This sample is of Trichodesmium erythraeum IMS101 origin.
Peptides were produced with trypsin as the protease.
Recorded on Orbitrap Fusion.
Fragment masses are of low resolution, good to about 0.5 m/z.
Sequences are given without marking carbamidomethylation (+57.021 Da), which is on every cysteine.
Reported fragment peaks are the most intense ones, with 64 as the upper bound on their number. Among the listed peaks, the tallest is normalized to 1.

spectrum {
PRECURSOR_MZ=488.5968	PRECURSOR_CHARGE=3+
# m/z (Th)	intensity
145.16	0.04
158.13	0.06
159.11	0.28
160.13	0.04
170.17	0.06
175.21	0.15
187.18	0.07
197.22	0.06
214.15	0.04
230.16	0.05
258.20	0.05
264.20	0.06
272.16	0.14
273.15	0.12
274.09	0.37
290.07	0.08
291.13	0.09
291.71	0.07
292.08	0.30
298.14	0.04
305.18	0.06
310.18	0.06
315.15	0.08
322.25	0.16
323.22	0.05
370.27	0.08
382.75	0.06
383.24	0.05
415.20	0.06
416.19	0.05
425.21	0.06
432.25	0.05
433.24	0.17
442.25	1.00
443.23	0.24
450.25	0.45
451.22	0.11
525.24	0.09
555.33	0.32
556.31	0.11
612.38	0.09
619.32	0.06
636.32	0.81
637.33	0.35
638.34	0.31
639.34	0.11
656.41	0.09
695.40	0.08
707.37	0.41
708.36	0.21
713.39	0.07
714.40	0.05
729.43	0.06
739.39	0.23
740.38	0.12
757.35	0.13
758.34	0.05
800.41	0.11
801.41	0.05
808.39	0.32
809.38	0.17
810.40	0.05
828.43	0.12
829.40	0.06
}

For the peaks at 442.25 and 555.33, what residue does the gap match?
Observed 113.08, residue mass 113.08, matched to leucine or isoleucine (L/I).

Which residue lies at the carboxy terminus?
R, arginine.

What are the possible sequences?
GRLDITTAWQFR (secure)

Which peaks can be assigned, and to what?
442.25: b4 | 636.32: y4 | 450.25: y3 | 707.37: y5 | 637.33: y4 M+1 | 555.33: b5 | 808.39: y6 | 159.11: imm(W) | 443.23: b4 M+1 | 739.39: b7-H2O | 708.36: y5 M+1 | 809.38: y6 M+1 | 433.24: y3-NH3 | 322.25: y2 | 175.21: y1 | 757.35: b7 | 828.43: b8 | 740.38: b7-H2O M+1 | 556.31: b5 M+1 | 451.22: y3 M+1 | 656.41: b6 | 370.27: b7-H2O++ | 158.13: y1-NH3 | 829.40: b8 M+1 | 310.18: b3-NH3 | 619.32: y4-NH3 | 425.21: b4-NH3 | 305.18: y2-NH3 | 432.25: y3-H2O | 758.34: b7 M+1 | 214.15: b2